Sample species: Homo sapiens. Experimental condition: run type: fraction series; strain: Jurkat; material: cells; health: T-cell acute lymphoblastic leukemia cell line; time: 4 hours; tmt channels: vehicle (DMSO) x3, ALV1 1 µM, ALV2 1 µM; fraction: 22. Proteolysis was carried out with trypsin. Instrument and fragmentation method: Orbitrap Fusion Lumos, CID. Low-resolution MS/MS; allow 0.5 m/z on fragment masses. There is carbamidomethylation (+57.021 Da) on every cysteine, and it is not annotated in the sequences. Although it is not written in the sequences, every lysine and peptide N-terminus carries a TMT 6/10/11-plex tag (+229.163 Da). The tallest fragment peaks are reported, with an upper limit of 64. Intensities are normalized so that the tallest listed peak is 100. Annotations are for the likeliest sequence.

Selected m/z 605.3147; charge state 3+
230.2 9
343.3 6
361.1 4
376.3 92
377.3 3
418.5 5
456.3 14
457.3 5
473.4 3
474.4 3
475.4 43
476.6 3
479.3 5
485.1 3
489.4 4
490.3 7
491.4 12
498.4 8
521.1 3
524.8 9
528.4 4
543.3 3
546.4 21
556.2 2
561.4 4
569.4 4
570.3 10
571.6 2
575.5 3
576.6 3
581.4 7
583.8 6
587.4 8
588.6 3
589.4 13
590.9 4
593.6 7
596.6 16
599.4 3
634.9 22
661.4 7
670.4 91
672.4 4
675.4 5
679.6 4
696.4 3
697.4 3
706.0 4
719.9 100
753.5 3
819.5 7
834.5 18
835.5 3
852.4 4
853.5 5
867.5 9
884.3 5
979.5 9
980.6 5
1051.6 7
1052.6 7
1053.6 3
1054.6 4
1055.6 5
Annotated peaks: y1+ +K = 376.3; y2+ +V = 475.4; y3+ +A = 546.4; y4+ +E = 675.4; y6++ +CC = 498.4; b1+ +L = 343.3; b2+ +I = 456.3; b3+ +S = 543.3; b4+ +E = 672.4; b5+ +M(+15.99) = 819.5; b6+ +C = 979.5; b7++ +C = 570.3; b8++ +E = 634.9; b9++ +A = 670.4; b10++ +V = 719.9; y3-H2O+ = 528.4; y1+ M+1 = 377.3; b2+ M+1 = 457.3; y2+ M+1 = 476.6; b6+ M+1 = 980.6
Peptide: LISEM(+15.99)CCEAVK
Conf.: 99%
Modified residues: oxidation on M5 | Share of listed intensity explained: 65% | Source protein: Nucleolar complex protein 3 homolog (NOC3L, Q8WTT2) | Species: Homo sapiens | Neutral mass: 1812.922 Da